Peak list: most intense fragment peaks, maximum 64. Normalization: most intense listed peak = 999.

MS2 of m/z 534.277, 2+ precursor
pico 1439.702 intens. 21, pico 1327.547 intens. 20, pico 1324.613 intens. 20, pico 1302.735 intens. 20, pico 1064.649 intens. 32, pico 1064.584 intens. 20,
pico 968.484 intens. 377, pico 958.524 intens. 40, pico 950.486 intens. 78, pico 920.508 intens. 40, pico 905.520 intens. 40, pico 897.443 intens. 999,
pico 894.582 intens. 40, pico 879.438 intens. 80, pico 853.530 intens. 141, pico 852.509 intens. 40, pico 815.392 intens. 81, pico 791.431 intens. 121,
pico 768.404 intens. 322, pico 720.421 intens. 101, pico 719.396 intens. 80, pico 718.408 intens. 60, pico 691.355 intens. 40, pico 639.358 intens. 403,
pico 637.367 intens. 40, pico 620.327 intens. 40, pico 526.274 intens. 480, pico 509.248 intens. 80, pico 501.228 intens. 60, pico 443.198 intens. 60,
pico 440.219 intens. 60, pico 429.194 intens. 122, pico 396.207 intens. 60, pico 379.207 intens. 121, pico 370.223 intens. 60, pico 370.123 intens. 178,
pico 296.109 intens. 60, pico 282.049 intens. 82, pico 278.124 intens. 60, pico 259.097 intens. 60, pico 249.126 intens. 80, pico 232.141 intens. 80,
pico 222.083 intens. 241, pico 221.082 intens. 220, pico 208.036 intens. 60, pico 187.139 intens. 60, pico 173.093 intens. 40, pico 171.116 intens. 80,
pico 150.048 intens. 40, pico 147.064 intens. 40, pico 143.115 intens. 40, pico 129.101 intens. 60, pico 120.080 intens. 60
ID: VAEEIFFGR
Confidence: 99%
Modified residues: none
Elemental formula: C50H74N12O14
Monoisotopic mass: 1066.5447 Da
Share of listed intensity explained: 55%
Backbone bonds with an ion: 7 of 8
Observed mass: 1066.539 Da
Residues the ladder does not order: G8-R9
Fragment ions:
120.08 immonium F
232.14 y2
379.21 y3
429.19 b4
440.22 y7-H2O++
509.25 y4-NH3
526.27 y4
639.36 y5
768.40 y6
879.44 y7-H2O
897.44 y7
950.49 y8-H2O
968.48 y8

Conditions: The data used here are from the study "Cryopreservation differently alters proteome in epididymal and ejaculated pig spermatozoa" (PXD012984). In terms of species, the sample is from Sus scrofa domesticus. Sperm pellets extracted in urea/thiourea/CHAPS buffer, cleaned by 1D SDS-PAGE, in-gel trypsin digestion; nanoLC C18 180 min gradient on TripleTOF 5600, data-dependent acquisition for the spectral library and SWATH for quantification. Recorded for this sample: material: spermatozoa. Digest: trypsin. The spectra were recorded on TripleTOF 5600.